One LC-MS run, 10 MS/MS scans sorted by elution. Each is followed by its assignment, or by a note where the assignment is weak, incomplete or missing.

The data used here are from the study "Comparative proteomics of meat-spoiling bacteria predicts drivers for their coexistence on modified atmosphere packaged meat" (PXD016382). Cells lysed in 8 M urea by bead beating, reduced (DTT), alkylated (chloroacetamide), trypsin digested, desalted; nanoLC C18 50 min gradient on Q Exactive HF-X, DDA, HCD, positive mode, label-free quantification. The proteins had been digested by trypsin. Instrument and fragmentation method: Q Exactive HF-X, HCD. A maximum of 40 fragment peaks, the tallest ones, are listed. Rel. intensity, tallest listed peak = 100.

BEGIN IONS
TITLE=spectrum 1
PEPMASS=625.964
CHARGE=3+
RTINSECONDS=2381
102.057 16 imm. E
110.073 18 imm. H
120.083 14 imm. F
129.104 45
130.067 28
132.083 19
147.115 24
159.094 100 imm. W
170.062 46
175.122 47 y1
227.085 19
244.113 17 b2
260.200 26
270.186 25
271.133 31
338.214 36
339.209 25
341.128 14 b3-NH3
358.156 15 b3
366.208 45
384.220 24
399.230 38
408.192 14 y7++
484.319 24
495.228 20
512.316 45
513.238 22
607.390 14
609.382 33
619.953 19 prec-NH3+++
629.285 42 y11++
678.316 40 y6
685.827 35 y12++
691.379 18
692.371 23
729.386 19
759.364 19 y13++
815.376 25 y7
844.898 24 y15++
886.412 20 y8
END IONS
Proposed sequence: WGNFINQEAHGEETSR selected as M+1 (99%)
Taxon: Carnobacterium divergens
Measured neutral mass: 1874.870 Da (M+1 peak)
Order taken from the database: N6-E8, G11-S15

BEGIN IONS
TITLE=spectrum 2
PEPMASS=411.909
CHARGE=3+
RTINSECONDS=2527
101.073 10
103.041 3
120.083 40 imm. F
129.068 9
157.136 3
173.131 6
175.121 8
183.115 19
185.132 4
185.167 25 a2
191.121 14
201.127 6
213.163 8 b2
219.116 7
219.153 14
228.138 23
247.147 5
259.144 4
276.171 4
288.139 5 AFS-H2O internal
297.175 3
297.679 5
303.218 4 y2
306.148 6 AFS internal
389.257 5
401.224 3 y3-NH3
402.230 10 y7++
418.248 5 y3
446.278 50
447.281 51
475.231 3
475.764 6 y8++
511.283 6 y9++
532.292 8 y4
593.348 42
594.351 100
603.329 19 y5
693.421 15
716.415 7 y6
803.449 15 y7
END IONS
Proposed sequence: VLAFSIANN[Deamidated]RK (98%)
Taxon: Carnobacterium divergens
Measured neutral mass: 1232.705 Da
Order taken from the database: V1-L2, R10-K11

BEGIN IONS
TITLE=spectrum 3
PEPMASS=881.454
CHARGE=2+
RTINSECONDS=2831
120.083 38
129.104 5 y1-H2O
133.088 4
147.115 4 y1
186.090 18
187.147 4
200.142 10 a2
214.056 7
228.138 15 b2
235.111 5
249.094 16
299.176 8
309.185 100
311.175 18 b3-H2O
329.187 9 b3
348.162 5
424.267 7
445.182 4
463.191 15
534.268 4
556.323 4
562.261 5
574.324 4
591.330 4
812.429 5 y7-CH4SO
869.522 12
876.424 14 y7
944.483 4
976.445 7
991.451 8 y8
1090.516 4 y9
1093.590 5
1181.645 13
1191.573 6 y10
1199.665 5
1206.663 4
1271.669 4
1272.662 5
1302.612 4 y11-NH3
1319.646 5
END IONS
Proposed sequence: NLTIQTVDPQM[Oxidation]IEDK selected as M+1 (98%)
Taxon: Carnobacterium divergens
Measured neutral mass: 1760.893 Da (M+1 peak)
Order taken from the database: N1-L2, I4-Q5, P9-D14

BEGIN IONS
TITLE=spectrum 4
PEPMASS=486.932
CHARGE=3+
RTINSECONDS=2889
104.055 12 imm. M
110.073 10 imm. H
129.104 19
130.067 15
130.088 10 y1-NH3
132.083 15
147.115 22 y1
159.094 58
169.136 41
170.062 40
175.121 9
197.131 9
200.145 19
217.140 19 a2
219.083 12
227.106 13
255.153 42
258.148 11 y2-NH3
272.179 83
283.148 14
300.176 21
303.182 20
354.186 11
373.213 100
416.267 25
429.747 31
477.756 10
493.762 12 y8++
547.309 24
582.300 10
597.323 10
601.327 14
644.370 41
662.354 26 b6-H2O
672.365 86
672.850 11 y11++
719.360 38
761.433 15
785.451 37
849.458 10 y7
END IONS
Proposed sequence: LMNLHAFNLEQK selected as M+1 (55%)
Measured neutral mass: 1457.774 Da (M+1 peak)

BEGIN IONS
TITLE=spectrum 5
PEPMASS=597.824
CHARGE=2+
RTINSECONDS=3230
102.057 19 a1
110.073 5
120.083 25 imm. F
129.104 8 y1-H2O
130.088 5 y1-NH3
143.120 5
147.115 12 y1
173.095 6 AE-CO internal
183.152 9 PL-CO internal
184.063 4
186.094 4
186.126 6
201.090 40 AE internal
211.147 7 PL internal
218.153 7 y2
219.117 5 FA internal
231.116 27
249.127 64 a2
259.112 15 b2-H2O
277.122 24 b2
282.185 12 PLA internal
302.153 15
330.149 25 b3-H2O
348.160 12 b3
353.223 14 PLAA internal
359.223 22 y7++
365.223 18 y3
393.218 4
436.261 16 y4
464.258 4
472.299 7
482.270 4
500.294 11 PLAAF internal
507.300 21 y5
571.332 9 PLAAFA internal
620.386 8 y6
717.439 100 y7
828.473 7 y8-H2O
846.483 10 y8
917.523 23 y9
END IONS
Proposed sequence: EFAEPLAAFAK selected as M+1 (99%)
Taxon: Carnobacterium divergens
Measured neutral mass: 1193.633 Da (M+1 peak)
Order taken from the database: E1-F2

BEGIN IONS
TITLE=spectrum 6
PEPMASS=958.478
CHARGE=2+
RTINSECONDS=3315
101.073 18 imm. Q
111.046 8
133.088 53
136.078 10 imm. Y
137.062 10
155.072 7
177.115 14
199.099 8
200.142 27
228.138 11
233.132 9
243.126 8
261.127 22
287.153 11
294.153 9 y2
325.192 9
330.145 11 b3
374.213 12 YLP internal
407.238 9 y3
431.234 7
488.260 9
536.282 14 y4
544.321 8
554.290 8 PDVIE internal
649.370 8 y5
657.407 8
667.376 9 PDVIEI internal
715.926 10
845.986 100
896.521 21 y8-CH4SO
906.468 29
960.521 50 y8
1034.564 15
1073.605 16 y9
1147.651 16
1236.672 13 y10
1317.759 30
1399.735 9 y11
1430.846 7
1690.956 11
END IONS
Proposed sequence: NSQGEYYLPDVIEIM[Oxidation]K selected as M+1 (99%)
Taxon: Carnobacterium divergens
Measured neutral mass: 1914.941 Da (M+1 peak)
Order taken from the database: N1-Q3, G4-E5, P9-V11, M15-K16

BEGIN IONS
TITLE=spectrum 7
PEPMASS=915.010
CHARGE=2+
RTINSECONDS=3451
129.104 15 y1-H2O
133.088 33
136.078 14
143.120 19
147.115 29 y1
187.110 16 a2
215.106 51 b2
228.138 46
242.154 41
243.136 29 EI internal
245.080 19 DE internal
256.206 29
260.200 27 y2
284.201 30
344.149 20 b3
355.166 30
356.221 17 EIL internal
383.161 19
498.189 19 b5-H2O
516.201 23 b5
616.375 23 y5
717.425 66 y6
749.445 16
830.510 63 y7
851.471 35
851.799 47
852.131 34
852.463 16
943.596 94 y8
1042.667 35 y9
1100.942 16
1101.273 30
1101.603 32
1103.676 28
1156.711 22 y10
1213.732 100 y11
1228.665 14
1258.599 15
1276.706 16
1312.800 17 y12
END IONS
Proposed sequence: VDEN[Deamidated]GVGNVLLTNEILK selected as M+1 (65%); VDENGVGNVLLTNEILK selected as M+2 (25%)
Measured neutral mass: 1828.005 Da (M+1 peak)

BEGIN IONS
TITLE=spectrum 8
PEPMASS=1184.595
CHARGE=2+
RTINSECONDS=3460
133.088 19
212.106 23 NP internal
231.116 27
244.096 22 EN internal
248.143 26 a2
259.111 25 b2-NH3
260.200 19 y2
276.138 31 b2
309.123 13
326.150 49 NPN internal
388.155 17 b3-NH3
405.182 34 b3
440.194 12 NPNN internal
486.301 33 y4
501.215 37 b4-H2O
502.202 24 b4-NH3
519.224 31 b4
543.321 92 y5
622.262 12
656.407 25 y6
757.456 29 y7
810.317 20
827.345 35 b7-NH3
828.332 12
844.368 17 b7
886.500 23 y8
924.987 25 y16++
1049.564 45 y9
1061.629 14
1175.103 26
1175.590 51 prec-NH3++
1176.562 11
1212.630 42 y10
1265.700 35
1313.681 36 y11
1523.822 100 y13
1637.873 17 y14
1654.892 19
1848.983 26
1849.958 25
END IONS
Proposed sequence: QFENPNNPLTYYETLGPEIK selected as M+1 (99%)
Measured neutral mass: 2367.175 Da (M+1 peak)
Order taken from the database: Q1-F2, P5-N6, P8-L9, P17-E18, I19-K20

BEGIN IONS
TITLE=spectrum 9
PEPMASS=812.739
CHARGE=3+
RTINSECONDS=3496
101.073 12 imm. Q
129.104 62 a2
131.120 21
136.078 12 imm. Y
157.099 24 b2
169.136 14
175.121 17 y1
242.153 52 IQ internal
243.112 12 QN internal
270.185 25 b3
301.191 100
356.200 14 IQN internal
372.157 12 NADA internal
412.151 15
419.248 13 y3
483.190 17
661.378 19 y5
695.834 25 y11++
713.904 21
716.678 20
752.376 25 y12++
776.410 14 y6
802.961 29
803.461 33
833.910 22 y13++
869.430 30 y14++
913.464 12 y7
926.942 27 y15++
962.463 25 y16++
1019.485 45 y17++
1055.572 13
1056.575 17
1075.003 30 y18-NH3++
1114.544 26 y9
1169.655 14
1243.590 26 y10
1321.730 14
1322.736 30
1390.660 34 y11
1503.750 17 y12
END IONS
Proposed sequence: GVIQNADAYLFESNHDLEMLR selected as M+1 (98%)
Measured neutral mass: 2435.195 Da (M+1 peak)
Order taken from the database: G1-V2, S13-N14, L17-E18, M19-L20

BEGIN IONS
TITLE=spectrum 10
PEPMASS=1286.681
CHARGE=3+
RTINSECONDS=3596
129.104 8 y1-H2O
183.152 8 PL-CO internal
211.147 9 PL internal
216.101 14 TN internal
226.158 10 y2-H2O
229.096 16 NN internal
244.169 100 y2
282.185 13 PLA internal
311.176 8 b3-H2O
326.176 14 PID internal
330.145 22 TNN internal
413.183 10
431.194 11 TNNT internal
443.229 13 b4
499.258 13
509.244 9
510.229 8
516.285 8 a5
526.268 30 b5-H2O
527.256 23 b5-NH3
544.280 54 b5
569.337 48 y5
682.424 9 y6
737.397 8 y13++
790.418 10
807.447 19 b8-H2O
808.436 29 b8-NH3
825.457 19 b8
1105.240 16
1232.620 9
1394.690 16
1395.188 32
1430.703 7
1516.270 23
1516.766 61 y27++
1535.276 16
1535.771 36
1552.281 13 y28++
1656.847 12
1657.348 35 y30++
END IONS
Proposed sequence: LTNNTPLAPIDQFSTQTVAFSHYNN[Deamidated]LSAQLPIDPK selected as M+1 (20%); LTNNTPLAPIDQFSTQTVAFSHYN[Deamidated]NLSAQLPIDPK selected as M+1 (15%); LTNNTPLAPIDQFSTQTVAFSHYNNLSAQLPIDPK selected as M+2 (10%); LTNNTPLAPIDQ[Deamidated]FSTQTVAFSHYNNLSAQLPIDPK selected as M+1 (5%)
Measured neutral mass: 3857.021 Da (M+1 peak)